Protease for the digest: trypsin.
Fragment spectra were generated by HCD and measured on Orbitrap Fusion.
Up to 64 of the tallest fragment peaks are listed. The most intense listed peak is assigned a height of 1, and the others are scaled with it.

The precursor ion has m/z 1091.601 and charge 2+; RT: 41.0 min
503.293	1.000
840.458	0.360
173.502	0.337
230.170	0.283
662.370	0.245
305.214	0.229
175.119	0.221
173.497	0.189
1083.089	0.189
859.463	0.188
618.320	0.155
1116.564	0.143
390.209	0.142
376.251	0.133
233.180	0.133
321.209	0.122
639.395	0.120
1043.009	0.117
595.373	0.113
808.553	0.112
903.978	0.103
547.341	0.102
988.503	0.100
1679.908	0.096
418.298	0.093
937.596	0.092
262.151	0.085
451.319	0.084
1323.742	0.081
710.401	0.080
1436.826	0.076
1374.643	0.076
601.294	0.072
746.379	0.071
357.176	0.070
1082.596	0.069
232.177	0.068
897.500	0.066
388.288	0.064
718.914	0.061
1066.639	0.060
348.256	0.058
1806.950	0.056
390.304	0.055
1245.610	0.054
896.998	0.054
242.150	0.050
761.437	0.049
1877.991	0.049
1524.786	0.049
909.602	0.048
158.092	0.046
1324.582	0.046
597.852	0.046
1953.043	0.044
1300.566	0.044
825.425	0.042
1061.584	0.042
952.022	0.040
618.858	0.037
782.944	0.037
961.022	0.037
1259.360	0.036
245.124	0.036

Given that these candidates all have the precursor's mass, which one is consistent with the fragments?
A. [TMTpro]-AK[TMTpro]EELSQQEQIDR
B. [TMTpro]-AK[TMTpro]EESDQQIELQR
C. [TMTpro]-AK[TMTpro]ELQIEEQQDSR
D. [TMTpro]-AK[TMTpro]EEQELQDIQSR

D = [TMTpro]-AK[TMTpro]EEQELQDIQSR. Count the b and y ions that match: 10 for A, 11 for B, 10 for C and 26 for D.

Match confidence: high
What each peak is:
* 158.092 = y1-NH3
* 175.119 = y1
* 242.150 = internal LQ
* 245.124 = y2-NH3
* 262.151 = y2
* 305.214 = intact tag
* 348.256 = a1
* 357.176 = internal LQD
* 376.251 = b1
* 390.209 = y3
* 503.293 = y4
* 601.294 = y5-NH3
* 618.320 = y5
* 662.370 = b6++
* 710.401 = b7-NH3++
* 718.914 = b7++
* 746.379 = y6
* 782.944 = b8++
* 808.553 = b2
* 840.458 = b9++
* 859.463 = y7
* 896.998 = b10++
* 897.500 = b10++ isotope
* 903.978 = y12++
* 909.602 = a3
* 937.596 = b3
* 952.022 = b11-H2O++
* 961.022 = b11++
* 988.503 = y8
* 1066.639 = b4
* 1082.596 = precursor-H2O++
* 1083.089 = precursor-NH3++
* 1116.564 = y9
* 1245.610 = y10
* 1323.742 = b6
* 1374.643 = y11
* 1436.826 = b7
* 1679.908 = b9
* 1806.950 = y12